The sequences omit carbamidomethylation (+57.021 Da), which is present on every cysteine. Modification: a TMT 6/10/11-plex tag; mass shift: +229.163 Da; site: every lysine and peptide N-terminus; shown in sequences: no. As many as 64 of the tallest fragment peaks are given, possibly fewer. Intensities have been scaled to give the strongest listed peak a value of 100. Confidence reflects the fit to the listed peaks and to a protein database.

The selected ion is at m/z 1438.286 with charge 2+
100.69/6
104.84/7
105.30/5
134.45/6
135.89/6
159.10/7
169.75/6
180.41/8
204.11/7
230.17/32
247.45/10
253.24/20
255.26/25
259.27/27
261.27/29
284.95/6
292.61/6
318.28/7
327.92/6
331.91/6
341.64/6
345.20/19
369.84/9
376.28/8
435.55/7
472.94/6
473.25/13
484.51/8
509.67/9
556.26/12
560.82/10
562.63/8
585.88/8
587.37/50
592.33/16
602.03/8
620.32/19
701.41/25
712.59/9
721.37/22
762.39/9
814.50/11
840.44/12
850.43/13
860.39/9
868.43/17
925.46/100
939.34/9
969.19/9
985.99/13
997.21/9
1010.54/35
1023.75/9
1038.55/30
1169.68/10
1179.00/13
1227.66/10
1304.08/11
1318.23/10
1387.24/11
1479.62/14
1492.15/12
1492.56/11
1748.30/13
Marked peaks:
376.28  y1 +K
587.37  y3 +PN
701.41  y4 +N
814.50  y5 +I
1169.68  y10
345.20  b1 +D
473.25  b2 +Q
620.32  b3 +F
721.37  b4 +T
925.46  b6 +FG
1038.55  b7 +I
850.43  b5-H2O
592.33  a3
556.26  PTELD internal
230.17  cleaved tag
Ranking:
1. DQFTFGIPTELDIGAGGLINPNK 99%
Explained intensity: 42%
Cleavages seen: 11 of 22
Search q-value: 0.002

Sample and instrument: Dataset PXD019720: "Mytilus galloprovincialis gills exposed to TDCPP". Sample: Mytilus galloprovincialis. Sample details: run type: fraction series; material: gills; mixed conditions: control, solvent control (acetone) and TDCPP 10 µg/L at 7 and 28 days; extract: high pH reversed-phase peptide fraction; fraction: fraction 6. For digestion, trypsin was used. Tandem mass spectra were obtained on LTQ Orbitrap Elite.